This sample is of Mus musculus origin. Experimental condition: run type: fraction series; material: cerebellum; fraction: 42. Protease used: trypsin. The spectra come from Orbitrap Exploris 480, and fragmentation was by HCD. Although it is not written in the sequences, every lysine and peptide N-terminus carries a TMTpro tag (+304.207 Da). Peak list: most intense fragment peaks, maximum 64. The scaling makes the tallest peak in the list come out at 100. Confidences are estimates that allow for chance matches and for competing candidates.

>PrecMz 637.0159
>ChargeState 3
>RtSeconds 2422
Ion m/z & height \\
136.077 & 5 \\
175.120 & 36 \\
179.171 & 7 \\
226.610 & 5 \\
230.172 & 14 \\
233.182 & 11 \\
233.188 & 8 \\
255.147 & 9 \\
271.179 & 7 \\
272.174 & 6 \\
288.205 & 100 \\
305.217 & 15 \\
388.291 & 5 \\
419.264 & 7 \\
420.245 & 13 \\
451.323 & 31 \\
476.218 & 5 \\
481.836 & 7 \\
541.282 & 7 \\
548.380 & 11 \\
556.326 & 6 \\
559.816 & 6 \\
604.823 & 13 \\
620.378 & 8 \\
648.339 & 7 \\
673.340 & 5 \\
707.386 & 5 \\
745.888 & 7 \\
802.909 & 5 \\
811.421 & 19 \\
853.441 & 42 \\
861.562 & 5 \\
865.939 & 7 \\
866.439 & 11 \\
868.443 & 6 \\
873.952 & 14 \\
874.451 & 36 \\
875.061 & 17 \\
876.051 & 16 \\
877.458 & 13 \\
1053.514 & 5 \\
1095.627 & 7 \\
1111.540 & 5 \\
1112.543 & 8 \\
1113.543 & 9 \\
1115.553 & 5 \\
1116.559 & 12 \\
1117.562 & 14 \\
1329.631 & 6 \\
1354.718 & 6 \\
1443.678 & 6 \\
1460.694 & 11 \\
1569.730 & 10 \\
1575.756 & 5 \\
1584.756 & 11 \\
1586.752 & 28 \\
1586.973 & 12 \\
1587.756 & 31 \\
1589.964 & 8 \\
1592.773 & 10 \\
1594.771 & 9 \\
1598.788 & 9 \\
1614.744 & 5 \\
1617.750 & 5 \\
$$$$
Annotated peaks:
175.12 → y1+
271.18 → y2-NH3+
288.21 → y2+
305.22 → tag ion
419.26 → b1+
556.33 → b2+
745.89 → y9++
802.91 → b8-NH3++
811.42 → b8++
1095.63 → y6+
Plausible peptides: {"NHEEEMKDLR": "99%"}
Theoretical neutral mass: 1908.0020 Da
Share of listed intensity explained: 26%
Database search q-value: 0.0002
Taxon: Homo sapiens
Observed mass: 1908.026 Da